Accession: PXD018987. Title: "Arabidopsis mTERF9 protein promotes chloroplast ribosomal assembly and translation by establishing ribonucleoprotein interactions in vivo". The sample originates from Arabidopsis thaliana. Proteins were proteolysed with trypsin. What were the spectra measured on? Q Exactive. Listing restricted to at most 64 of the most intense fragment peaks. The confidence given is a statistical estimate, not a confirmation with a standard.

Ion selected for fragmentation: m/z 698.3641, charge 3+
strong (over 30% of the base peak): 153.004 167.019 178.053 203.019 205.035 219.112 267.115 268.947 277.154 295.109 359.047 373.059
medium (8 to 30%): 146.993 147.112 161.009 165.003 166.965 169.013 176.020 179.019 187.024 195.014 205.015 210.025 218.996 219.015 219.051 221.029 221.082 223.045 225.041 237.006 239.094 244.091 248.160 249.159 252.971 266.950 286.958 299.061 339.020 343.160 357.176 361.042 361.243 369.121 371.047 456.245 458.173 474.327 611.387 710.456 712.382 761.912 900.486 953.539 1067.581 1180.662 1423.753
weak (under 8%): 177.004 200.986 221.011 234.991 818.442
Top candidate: YMYLVNELNNEVHILTK, secure, 99%
PTMs: none; Molecular formula: C95H149N23O28S; Calculated monoisotopic mass: 2092.0663 Da; Matched intensity: 29%; Bonds covered: 13 of 16; Residues the ladder does not order: Y1-M2, N6-E7, N10-E11
Assigned peaks:
y1 147.112
y2 248.160
a2 267.115
b2 295.109
internal VNE 343.160
internal NEL 357.176
y3 361.243
internal LVNE 456.245
b3 458.173
y4 474.327
y5 611.387
y6 710.456
y12(2+) 712.382
y13(2+) 761.912
y14(2+) 818.442
y8 953.539
y9 1067.581
y10 1180.662
y12 1423.753